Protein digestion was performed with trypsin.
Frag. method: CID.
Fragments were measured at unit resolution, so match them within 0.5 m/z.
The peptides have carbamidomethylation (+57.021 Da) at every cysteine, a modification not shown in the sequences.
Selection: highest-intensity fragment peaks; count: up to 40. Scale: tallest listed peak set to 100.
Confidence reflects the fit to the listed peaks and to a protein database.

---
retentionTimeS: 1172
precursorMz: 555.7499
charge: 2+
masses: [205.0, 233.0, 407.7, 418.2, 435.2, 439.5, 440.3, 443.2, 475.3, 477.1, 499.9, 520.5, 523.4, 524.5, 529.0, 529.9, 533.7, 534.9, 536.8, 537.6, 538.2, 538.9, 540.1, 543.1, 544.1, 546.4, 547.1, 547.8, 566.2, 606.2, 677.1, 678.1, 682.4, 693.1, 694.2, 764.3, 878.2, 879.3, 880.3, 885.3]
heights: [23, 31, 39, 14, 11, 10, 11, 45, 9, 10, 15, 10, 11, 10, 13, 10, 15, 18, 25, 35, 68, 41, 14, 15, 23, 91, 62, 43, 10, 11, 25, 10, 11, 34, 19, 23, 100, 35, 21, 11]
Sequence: TMNASECVAK
ID confidence: 0.99
Share of listed intensity explained: 38%
Residues whose order the peaks leave open: T1-M2, C7-K10
Marked peaks:
y(8) 878.2
precursor-H2O²⁺ 546.4
y(8) M+1 879.3
y(6) 693.1
b(2) 233.0
y(7) 764.3
a(2) 205.0
y(6) M+1 694.2
b(4) 418.2
y(5) 606.2
y(4) 477.1